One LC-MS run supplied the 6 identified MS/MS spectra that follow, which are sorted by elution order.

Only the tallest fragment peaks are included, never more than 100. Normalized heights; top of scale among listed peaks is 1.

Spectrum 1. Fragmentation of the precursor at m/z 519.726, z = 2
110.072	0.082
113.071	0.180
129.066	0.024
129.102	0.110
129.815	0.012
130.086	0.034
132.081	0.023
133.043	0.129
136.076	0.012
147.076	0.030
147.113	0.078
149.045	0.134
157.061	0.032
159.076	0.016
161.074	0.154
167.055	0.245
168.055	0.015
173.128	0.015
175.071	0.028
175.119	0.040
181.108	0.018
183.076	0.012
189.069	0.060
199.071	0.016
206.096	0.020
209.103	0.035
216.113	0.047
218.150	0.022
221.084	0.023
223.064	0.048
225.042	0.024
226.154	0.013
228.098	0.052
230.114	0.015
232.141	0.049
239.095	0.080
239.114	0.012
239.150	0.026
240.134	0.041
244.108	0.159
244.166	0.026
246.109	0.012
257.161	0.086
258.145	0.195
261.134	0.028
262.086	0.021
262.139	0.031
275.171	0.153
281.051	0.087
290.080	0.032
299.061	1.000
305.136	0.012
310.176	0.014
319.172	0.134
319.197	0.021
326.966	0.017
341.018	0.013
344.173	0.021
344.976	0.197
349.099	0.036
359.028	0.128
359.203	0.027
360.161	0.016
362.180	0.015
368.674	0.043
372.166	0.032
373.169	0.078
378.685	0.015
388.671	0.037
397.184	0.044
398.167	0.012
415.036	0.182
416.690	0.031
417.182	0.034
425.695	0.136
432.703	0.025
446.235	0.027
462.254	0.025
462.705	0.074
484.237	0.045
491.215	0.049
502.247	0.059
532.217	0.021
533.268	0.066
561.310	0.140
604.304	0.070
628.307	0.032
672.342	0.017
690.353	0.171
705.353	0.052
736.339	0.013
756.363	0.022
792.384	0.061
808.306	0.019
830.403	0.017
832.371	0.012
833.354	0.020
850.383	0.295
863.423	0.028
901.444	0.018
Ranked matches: {"GMC[Carbamidomethyl]EK[GG]SGR": "99%"}
Bonds covered: 7 of 7
Organism: Phaffia rhodozyma
Fragment assignments: y6 (850.383) | y5 (690.353) | a2 (161.074) | y4 (561.310) | y6^2+ (425.695) | y3 (319.172) | Imm-C(cam) (133.043) | b2 (189.069) | y7^2+ (491.215) | y2 (232.141) | y1 (175.119) | b3 (349.099) | y6-NH3^2+ (417.182) | y6-H2O^2+ (416.690) | C[Carbamidomethyl]EK[GG] internal (532.217) | y6-NH3 (833.354) | y5-H2O (672.342) | y6-H2O (832.371)

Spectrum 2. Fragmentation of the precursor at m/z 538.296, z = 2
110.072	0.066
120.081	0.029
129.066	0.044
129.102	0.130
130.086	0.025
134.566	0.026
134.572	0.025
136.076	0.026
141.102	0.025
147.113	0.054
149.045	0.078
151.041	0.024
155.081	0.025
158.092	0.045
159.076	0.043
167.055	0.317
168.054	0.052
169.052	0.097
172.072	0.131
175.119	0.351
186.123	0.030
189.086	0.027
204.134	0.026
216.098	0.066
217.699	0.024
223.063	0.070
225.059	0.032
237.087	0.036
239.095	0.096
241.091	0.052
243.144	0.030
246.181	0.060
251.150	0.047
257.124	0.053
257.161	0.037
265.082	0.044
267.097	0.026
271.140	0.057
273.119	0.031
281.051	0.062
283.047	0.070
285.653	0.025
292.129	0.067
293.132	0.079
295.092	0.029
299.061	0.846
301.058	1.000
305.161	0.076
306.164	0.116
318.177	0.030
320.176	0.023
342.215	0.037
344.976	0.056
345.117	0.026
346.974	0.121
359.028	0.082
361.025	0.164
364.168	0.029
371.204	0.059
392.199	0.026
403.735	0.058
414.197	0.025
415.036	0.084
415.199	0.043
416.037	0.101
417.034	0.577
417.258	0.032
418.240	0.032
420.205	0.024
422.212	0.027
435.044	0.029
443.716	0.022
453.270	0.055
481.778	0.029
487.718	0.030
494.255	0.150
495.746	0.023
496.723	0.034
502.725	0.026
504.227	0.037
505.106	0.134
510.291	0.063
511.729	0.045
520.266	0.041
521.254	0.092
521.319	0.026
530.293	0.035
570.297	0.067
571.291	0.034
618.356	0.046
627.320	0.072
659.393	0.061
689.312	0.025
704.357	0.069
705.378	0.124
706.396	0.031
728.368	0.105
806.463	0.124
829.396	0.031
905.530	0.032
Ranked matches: {"AGK[GG]STVATAR": "90%"}
Bonds covered: 5 of 9
Organism: Phaffia rhodozyma
Fragment assignments: y1 (175.119) | b3 (371.204) | b5-H2O^2+ (271.140) | y6 (618.356) | y1-NH3 (158.092) | b2 (129.066) | y4 (418.240)

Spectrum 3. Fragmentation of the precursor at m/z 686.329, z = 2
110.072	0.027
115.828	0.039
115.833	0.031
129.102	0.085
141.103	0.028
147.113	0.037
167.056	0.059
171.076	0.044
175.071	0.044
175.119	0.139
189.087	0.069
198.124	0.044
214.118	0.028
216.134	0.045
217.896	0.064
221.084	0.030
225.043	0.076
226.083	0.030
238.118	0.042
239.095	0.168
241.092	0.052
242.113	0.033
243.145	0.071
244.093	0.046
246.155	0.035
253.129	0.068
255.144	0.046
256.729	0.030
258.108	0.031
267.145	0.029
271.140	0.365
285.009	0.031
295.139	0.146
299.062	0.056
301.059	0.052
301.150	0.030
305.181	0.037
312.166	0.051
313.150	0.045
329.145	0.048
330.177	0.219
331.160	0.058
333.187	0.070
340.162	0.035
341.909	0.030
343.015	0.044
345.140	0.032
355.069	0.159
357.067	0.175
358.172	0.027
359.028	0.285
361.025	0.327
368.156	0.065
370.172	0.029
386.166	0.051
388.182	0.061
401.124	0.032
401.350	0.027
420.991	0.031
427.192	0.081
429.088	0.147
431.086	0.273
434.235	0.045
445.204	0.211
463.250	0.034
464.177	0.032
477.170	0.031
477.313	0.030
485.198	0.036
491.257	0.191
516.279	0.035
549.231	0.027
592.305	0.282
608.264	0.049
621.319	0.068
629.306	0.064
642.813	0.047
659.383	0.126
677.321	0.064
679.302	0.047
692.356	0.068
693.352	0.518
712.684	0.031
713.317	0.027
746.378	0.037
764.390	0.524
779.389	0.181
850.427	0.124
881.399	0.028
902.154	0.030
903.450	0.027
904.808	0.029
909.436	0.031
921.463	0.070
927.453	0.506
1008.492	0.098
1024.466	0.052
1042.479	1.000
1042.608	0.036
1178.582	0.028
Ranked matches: {"SK[GG]DYATTGTSAR": "99%"}
Bonds covered: 11 of 11
Organism: Phaffia rhodozyma
Fragment assignments: y10 (1042.479) | y8 (764.390) | y7 (693.352) | y9 (927.453) | y6 (592.305) | b2 (330.177) | b3 (445.204) | y5 (491.257) | y1 (175.119) | b3-H2O (427.192) | y3 (333.187) | TS internal (189.087) | p-H2O^2+ (677.321) | ATTG internal (331.160) | y10-H2O (1024.466) | b2-H2O (312.166) | b4 (608.264) | y11^2+ (642.813) | b5 (679.302) | y4 (434.235) | b2-NH3 (313.150) | TS-H2O internal (171.076) | y8-H2O (746.378) | y2 (246.155) | y9-H2O (909.436) | b7 (881.399) | K[GG]D internal (358.172)

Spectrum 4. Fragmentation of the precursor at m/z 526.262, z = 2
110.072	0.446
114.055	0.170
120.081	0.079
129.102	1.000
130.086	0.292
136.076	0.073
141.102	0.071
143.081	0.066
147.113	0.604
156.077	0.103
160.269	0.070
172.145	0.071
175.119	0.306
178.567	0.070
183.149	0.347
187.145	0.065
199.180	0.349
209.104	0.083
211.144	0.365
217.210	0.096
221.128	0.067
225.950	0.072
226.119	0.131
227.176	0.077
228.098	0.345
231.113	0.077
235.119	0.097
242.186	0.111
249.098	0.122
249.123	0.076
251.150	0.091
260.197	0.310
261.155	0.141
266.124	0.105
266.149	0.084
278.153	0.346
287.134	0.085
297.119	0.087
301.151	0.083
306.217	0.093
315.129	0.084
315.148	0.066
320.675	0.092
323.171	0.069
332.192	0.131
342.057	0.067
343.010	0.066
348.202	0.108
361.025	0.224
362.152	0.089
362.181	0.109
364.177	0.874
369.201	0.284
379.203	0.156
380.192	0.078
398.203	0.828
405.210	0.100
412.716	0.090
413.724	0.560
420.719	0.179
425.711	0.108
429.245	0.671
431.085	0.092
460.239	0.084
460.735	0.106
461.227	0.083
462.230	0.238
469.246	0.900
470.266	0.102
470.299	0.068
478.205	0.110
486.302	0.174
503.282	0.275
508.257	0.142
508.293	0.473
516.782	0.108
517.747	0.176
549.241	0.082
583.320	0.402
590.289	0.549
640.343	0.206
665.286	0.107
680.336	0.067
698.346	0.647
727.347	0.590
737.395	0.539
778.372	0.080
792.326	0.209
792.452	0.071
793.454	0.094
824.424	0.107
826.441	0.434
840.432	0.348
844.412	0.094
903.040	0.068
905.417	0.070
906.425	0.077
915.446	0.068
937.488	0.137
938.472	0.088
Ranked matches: {"[Acetyl]-ANSPHGGELK": "99%"}
Bonds covered: 7 of 9
Organism: Phaffia rhodozyma
Fragment assignments: y1-H2O (129.102) | y1 (147.113) | y7 (737.395) | Imm-H (110.072) | b2 (228.098) | y2 (260.197) | y1-NH3 (130.086) | y7^2+ (369.201) | y5 (503.282) | b8 (792.326) | y6 (640.343) | p-NH3^2+ (517.747) | b1 (114.055) | y2-H2O (242.186) | PHGGE internal (478.205) | y8 (824.424) | y9-H2O^2+ (460.735) | y6^2+ (320.675) | y8^2+ (412.716) | y9 (938.472) | b3-H2O (297.119) | a3 (287.134) | b3 (315.129) | y9-NH3^2+ (461.227) | b5 (549.241) | b9 isotope (906.425) | b9 (905.417)

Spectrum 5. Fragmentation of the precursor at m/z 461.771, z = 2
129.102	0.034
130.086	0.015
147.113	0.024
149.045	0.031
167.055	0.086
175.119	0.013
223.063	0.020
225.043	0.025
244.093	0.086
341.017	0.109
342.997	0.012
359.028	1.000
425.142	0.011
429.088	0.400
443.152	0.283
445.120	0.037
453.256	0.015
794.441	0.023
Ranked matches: {"KSNSFLVK": "90%"}
Bonds covered: 2 of 7
Organism: Phaffia rhodozyma
Fragment assignments: y1-H2O (129.102) | y1 (147.113) | y7 (794.441) | y1-NH3 (130.086) | p-NH3^2+ (453.256)

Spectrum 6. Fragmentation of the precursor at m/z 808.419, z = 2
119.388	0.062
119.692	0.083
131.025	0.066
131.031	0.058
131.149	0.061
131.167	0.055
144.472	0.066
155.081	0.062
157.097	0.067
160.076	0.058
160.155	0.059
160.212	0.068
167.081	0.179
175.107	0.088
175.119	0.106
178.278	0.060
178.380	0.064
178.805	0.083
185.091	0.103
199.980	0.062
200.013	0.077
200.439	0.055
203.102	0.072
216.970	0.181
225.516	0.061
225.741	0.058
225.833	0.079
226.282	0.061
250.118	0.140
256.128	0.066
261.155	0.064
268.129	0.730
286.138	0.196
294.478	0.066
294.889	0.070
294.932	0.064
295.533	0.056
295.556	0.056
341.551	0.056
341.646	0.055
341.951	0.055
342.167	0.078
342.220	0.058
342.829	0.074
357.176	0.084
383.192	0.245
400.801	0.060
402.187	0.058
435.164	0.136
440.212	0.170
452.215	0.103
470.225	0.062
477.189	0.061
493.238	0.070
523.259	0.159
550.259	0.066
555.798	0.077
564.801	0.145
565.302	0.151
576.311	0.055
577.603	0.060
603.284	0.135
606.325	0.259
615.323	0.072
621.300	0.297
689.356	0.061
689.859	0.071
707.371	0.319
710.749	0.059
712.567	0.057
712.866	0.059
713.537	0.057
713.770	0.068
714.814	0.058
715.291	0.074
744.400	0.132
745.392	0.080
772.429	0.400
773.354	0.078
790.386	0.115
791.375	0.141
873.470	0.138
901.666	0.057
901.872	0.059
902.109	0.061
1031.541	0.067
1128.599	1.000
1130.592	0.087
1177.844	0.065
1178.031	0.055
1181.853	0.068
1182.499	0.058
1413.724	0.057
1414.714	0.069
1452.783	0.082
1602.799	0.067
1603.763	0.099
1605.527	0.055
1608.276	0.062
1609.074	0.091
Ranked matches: {"TTPSTPSATPVATAASR": "99%"}
Bonds covered: 8 of 16
Organism: Phaffia rhodozyma
Fragment assignments: y12 (1128.599) | TPS-H2O internal (268.129) | y8 (772.429) | y15^2+ (707.371) | y13-H2O^2+ (606.325) | PSTP internal (383.192) | TPS internal (286.138) | y12^2+ isotope (565.302) | y12^2+ (564.801) | y9 (873.470) | y1 (175.119) | b2-H2O (185.091) | a2 (175.107) | TPSA internal (357.176) | y12-H2O^2+ (555.798) | b2 (203.102) | y13^2+ (615.323) | y11 (1031.541) | PSA internal (256.128) | b5-H2O (470.225) | y15 (1413.724) | y6 (576.311)

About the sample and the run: Organism(s): Phaffia rhodozyma. The digesting enzyme was trypsin. Instrument: Q Exactive HF-X; fragmentation: HCD.